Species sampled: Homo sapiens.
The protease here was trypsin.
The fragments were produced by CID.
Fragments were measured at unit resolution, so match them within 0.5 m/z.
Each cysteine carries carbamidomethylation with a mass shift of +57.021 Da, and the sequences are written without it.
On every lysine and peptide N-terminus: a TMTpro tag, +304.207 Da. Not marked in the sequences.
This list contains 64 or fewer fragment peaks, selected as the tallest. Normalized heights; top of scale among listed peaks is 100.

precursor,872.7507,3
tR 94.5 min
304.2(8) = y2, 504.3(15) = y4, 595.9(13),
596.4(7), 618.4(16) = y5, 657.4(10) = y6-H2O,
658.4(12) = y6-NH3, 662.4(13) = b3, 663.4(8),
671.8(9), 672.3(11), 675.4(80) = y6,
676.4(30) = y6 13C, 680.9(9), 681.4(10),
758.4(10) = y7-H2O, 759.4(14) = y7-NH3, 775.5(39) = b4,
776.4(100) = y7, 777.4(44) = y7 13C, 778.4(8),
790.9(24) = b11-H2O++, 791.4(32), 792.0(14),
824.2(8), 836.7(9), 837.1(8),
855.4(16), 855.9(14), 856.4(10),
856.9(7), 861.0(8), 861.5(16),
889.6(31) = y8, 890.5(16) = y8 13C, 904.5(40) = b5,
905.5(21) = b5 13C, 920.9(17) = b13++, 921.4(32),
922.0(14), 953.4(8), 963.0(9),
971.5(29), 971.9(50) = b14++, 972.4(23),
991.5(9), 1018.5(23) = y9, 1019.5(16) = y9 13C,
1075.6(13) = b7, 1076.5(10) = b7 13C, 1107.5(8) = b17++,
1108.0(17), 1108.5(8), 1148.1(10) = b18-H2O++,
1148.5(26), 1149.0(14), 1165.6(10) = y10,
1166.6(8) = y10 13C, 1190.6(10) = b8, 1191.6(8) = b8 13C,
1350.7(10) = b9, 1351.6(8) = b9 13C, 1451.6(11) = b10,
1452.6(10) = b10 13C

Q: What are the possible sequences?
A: LDEIEGNDCTFEITGNTVER
Chance of being right: 99%

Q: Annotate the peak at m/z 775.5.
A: Identity of m/z 775.5: b4 - the first 4 residues (LDEI), charge 1+.